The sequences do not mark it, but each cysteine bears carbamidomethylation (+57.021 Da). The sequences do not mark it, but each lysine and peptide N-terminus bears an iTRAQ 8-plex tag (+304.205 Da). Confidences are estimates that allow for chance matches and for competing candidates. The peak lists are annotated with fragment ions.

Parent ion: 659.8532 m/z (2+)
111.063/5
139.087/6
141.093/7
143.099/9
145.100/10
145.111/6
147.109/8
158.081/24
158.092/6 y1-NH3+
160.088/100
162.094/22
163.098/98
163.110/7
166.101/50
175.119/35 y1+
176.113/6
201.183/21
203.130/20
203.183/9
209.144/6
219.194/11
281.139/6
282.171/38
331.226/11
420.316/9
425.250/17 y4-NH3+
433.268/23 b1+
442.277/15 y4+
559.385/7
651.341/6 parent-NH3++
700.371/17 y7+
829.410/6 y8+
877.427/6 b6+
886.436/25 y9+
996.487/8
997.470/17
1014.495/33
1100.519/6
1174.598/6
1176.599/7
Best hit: QGEGNSPGLR, probability 99%
Molecular formula: C47[13C]7H91N18[15N]O19; Calculated monoisotopic mass: 1317.6944 Da; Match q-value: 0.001; Protein: Putative helicase (MAE_13000, B0JT78); Organism: Microcystis aeruginosa; Observed mass: 1317.692 Da

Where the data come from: Origin (species): Microcystis aeruginosa. Experimental condition: strain: FACHB-905; material: cells; medium: BG-11 with varied phosphorus; time: 7 days; mixed conditions: phosphorus 5.4 mg/L (2 replicates), 0.054 mg/L (3 replicates), 0 mg/L (3 replicates); fraction: SCX fraction 6. enzyme=trypsin. Fragmentation by HCD; spectra measured on Q Exactive HF.